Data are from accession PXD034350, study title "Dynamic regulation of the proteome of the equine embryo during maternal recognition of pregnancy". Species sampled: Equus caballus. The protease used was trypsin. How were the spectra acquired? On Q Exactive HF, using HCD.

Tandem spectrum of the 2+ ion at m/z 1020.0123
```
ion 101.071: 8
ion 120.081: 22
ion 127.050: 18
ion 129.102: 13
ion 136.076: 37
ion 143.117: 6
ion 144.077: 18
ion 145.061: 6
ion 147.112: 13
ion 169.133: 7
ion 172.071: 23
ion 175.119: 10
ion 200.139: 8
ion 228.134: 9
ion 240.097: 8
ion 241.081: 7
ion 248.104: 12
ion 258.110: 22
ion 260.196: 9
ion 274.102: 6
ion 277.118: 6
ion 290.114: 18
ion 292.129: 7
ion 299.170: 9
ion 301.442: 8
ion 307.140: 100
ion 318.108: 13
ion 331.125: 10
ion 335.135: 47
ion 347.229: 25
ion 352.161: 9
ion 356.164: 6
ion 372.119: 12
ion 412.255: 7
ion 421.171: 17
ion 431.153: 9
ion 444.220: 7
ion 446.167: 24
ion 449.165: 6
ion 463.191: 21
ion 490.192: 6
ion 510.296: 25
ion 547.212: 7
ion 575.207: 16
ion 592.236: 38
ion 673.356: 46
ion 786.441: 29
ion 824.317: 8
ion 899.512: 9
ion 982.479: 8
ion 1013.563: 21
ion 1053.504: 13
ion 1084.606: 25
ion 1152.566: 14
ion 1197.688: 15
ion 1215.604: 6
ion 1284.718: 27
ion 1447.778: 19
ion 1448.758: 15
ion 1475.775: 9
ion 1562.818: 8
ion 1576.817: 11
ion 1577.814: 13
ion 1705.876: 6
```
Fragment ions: 101.071: imm(Q); 129.102: y1-H2O; 136.076: imm(Y); 144.077: a1; 147.112: y1; 172.071: b1; 200.139: NI-CO internal; 228.134: NI internal; 240.097: QE-H2O internal; 258.110: QE internal; 260.196: y2; 292.129: YQ internal; 299.170: LAN internal; 307.140: a2; 318.108: b2-NH3; 335.135: b2; 347.229: y3; 412.255: LANI internal; 421.171: YQE internal; 446.167: b3-NH3; 463.191: b3; 510.296: y4; 575.207: b4-NH3; 592.236: b4; 673.356: y5; 786.441: y6; 824.317: b6-H2O; 899.512: y7; 1013.563: y8; 1084.606: y9; 1197.688: y10; 1284.718: y11; 1447.778: y12; 1576.817: y13; 1577.814: y13 M+1
Possible peptides:
#1 (+57.02)-NYQEYSLANIIYYSLK (confidence 80%)